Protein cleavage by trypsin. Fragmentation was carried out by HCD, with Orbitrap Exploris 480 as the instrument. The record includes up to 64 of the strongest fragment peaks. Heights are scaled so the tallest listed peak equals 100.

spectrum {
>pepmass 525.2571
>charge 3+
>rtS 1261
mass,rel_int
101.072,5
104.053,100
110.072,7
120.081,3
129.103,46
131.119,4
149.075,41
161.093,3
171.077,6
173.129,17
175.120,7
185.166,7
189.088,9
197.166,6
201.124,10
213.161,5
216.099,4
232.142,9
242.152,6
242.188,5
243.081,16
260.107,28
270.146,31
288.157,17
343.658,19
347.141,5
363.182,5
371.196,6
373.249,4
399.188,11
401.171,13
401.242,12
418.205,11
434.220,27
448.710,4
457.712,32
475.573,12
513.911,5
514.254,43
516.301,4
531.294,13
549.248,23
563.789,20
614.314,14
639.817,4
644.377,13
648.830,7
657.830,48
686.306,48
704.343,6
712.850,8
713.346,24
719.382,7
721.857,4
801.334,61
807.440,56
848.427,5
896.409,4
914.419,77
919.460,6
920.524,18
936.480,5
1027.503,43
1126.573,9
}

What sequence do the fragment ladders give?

Precursor m/z 525.2571 at 3+ works out to 1572.749 Da neutral mass.

We read the y series from the C-terminus, starting from water plus a proton (19.018):
y1 175.120: +156.102 = R
y2 232.142: +57.022 = G
y3 363.182: +131.040 = M
y4 434.220: +71.038 = A
y5 549.248: +115.028 = D
y6 686.306: +137.058 = H
y7 801.334: +115.028 = D
y8 914.419: +113.085 = L/I
y9 1027.503: +113.084 = L/I
y10 1126.573: +99.070 = V
Gap from the last y ion to MH+: 447.18 = an open gap

b ions, from the N-terminus, starting at a proton (1.007):
b2 260.107: +259.100 = a gap that may be C + R, or M + Q (this step gives no order)
b3 347.141: +87.034 = S

b 347.141 plus y 1126.573 differs from the neutral mass plus two protons by 101.05 = T

Partial sequence: (259.100 Da)STVLLDHDAMGR. I and L are not distinguished.

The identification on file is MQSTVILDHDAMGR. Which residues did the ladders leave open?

Gap 259.100 -> MQ (259.099)
Calculated mass 1572.739 Da; observed 1572.749 Da.

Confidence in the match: 99%
Labelled peaks: 101.072 immonium Q, 104.053 immonium M, 110.072 immonium H, 161.093 int. ST-CO, 171.077 int. ST-H2O, 173.129 int. TV-CO, 175.120 y1, 185.166 int. VI-CO, 189.088 int. ST, 201.124 int. TV, 213.161 int. VI, 216.099 int. QS, 232.142 y2, 243.081 b2-NH3, 260.107 b2, 270.146 int. STV-H2O, 288.157 int. STV, 343.658 y6++, 347.141 b3, 363.182 y3, 401.171 y7++, 401.242 int. STVI, 434.220 y4, 448.710 y8-H2O++, 457.712 y8++, 514.254 y9++, 549.248 y5, 563.789 y10++, 614.314 y11++, 648.830 y12-H2O++, 657.830 y12++, 686.306 y6, 712.850 y13-H2O++, 713.346 y13-NH3++, 721.857 y13++, 801.334 y7, 896.409 y8-H2O, 914.419 y8, 1027.503 y9, 1126.573 y10